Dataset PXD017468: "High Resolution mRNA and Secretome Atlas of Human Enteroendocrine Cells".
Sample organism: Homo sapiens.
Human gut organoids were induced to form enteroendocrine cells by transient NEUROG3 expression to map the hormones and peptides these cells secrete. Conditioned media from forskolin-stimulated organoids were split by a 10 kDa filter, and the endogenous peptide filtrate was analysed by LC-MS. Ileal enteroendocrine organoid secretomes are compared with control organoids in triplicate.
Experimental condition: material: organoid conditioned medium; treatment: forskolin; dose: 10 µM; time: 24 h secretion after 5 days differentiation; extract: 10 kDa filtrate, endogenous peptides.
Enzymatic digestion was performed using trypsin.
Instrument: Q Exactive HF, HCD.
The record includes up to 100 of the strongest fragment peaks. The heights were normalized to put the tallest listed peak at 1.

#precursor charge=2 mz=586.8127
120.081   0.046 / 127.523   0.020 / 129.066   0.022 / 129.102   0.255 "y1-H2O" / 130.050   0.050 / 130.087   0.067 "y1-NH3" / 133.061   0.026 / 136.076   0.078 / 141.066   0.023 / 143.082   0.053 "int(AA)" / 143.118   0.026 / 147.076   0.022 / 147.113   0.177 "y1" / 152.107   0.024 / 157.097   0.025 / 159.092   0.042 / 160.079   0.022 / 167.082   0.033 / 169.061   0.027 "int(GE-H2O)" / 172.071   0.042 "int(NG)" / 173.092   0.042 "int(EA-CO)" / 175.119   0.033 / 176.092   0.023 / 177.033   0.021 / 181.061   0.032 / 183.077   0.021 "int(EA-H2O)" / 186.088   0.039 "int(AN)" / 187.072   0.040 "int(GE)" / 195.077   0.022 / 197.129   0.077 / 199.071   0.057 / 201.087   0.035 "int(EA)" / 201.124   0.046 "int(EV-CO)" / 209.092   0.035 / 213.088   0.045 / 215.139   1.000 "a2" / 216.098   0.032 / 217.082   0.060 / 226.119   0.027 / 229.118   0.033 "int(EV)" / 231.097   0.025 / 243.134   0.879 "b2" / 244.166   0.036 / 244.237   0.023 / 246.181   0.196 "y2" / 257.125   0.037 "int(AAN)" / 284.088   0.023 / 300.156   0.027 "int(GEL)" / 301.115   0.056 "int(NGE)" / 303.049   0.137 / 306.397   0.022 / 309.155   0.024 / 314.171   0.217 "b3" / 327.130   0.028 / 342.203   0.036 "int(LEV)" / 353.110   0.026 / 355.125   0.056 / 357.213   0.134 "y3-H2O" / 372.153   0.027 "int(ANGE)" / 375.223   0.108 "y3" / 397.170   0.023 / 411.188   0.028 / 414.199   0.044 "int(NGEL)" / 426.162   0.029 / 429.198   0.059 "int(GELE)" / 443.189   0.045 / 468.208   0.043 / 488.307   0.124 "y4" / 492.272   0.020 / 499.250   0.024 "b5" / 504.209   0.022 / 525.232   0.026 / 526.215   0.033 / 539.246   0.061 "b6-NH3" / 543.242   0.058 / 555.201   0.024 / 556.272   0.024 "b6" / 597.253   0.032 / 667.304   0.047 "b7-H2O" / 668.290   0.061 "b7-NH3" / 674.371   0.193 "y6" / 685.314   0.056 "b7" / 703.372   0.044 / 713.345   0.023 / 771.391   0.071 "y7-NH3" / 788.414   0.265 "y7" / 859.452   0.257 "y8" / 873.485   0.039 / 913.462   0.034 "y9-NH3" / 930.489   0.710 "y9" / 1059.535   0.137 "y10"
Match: LEAANGELEVK [firm]
PTMs: none | Precursor error: +2.0 ppm | Share of listed intensity explained: 76% | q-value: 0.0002 | Taxon: Homo sapiens | Precursor neutral mass: 1171.611 Da | Peptide ends: one end was not made by the enzyme